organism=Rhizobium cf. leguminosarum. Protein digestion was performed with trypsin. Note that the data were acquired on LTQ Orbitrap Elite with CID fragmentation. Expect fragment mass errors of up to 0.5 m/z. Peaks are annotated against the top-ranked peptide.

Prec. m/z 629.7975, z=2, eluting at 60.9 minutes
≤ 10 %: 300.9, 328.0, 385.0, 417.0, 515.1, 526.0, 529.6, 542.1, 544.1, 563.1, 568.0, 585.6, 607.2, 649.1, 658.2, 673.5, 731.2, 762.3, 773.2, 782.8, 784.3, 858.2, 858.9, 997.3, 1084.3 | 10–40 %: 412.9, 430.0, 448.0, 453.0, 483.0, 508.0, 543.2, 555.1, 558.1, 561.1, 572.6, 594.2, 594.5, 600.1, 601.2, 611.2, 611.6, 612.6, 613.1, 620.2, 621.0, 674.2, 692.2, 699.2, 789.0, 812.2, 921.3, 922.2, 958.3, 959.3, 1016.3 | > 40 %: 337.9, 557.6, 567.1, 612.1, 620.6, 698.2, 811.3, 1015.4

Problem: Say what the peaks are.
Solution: 300.9 [b4], 337.9 [y2], 430.0 [b5-18], 448.0 [b5], 453.0 [y3], 543.2 [b6-18], 544.1 [b6-18 M+1], 557.6 [y9(2+)], 561.1 [b6], 567.1 [y4], 568.0 [y4 M+1], 620.6 [precursor-18(2+)], 674.2 [b7-18], 692.2 [b7], 698.2 [y5], 699.2 [y5 M+1], 811.3 [y6], 812.2 [y6 M+1], 921.3 [b9], 922.2 [b9 M+1], 958.3 [y7], 959.3 [y7 M+1], 1015.4 [y8], 1016.3 [y8 M+1], 1084.3 [b10]

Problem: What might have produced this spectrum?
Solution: GSVGFLMNDYR (confident, 99%)

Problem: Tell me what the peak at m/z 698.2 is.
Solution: m/z 698.2 is labelled y5, which refers to the last 5 residues (MNDYR), charge 1+.

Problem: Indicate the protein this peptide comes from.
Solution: NAD kinase (nadK, A0A179BXU1, Rhizobium leguminosarum), residues 69 to 79; number of other genes with the same peptide: 2.

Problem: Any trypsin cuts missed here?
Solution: Zero missed sites.

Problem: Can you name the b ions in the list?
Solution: b4, b5, b6, b7, b9 and b10.